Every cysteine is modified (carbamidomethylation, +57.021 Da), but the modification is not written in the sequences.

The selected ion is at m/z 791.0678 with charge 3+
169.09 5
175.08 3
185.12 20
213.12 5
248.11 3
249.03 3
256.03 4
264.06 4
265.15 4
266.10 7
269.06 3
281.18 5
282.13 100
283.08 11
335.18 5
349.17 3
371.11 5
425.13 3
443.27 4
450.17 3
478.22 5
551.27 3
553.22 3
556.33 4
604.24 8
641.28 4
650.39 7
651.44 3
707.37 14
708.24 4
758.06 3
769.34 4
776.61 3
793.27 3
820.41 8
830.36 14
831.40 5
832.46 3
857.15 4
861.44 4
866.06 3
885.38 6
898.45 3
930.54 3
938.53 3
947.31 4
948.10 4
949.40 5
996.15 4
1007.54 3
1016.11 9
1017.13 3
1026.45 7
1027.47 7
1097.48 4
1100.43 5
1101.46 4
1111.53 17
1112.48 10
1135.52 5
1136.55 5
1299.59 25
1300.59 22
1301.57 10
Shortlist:
1. VLQHYQESDK(+8)GEELGPGNVQK(+8) [99%]
Molecular formula: C89[13C]12H159N25[15N]4O36
Precursor mass error: +1.2 ppm
Explained intensity: 28%
Protein: Mitochondrial carrier homolog 2 (MTCH2, Q9Y6C9)
Location: 91-111
Species: Homo sapiens
Residues whose order the peaks leave open: H4-Y5, S8-D9, G11-E12, G17-V19, Q20-K21
Assignments:
283.08,y2
553.22,y5
650.39,y6
707.37,y7
820.41,y8
949.40,y9
1135.52,y11
866.06,y16^2+
1016.11,y18^2+
1136.55,y20^2+
213.12,b2
641.28,b5
769.34,b6
898.45,b7
1100.43,b9
861.44,b15^2+
266.10,y2-NH3
185.12,a2
651.44,y6 isotope
708.24,y7 isotope
1101.46,b9 isotope

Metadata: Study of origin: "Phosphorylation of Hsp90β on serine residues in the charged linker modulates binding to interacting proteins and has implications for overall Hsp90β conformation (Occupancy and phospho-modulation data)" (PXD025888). Taxonomy: Homo sapiens. Source instrument: Orbitrap Fusion. Fragment masses are of low resolution, good to about 0.5 m/z.